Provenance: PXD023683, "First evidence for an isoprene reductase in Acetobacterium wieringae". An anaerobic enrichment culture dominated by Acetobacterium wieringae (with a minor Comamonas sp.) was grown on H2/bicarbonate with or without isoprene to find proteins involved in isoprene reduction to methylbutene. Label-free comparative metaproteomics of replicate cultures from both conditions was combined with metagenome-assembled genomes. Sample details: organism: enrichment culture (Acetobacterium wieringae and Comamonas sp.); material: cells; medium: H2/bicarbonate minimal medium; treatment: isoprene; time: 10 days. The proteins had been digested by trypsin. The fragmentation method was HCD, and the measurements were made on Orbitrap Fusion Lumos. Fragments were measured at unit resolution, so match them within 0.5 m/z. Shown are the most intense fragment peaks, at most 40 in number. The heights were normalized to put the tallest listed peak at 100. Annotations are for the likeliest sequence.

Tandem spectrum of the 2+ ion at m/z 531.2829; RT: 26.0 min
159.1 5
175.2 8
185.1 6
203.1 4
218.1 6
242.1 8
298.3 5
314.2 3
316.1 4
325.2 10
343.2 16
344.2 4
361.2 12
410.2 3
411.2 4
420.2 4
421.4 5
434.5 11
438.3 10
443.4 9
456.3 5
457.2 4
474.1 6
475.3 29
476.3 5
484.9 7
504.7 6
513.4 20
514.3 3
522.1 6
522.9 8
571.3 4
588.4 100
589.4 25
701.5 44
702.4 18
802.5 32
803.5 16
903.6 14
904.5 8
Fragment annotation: 175.2 y1+ +R, 475.3 y4+ +NGE, 588.4 y5+ +I, 701.5 y6+ +I, 802.5 y7+ +T, 903.6 y8+ +T, 159.1 b2+ +GT, 571.3 y5-NH3+, 443.4 y8-H2O++, 242.1 b3-H2O+, 456.3 b5-H2O+, 343.2 b4-H2O+ or y3-H2O+, 361.2 b4+ or y3+, 476.3 y4+ M+1, 589.4 y5+ M+1, 702.4 y6+ M+1, 803.5 y7+ M+1, 904.5 y8+ M+1
Ranking: {"GTTTIINGER": "99%"}
PTMs: none
Measured neutral mass: 1060.551 Da
Order not fixed by the main ion series: G1-T2, N7-E9